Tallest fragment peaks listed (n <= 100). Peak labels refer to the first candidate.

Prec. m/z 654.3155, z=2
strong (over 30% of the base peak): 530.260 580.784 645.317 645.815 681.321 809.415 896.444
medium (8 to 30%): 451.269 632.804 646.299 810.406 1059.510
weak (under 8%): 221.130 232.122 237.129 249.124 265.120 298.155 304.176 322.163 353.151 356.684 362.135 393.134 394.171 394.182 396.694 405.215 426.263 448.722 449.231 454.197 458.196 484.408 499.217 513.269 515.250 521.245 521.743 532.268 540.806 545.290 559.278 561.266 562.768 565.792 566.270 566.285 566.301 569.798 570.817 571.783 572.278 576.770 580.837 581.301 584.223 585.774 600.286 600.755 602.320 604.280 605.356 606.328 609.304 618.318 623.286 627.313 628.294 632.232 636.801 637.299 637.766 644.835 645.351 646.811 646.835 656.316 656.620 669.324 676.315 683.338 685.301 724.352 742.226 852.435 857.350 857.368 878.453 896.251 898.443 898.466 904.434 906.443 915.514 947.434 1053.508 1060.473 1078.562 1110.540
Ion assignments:
y(3) +IYR 451.269
y(4) +D 566.301
y(5) +D 681.321
y(6) +K 809.415
y(6) 2+ 405.215
y(7) +S 896.444
y(7) 2+ 448.722
y(8) +Y 1059.510
y(8) 2+ 530.260
y(9) 2+ +T 580.784
b(2) +FT 249.124
b(4) +YS 499.217
b(5) +K 627.313
b(7) +DD 857.368
y(6)-NH3 2+ 396.694
y(8)-NH3 2+ 521.743
y(9)-H2O 2+ 571.783
y(9)-NH3 2+ 572.278
b(3)-H2O 394.171
b(5)-H2O 609.304
a(2) 221.130
precursor-H2O 2+ 645.317
internal TY 265.120
precursor-H2O 2+ isotope 645.815
Ranking:
  FTYSKDDIYR - 99%
Modifications: none
Elemental formula: C60H86N14O19
Precursor error: -2.2 ppm
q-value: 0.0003
Neutral mass: 1306.616 Da

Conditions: Taxon: Bos taurus. The digestion used trypsin. The instrument used was timsTOF Pro.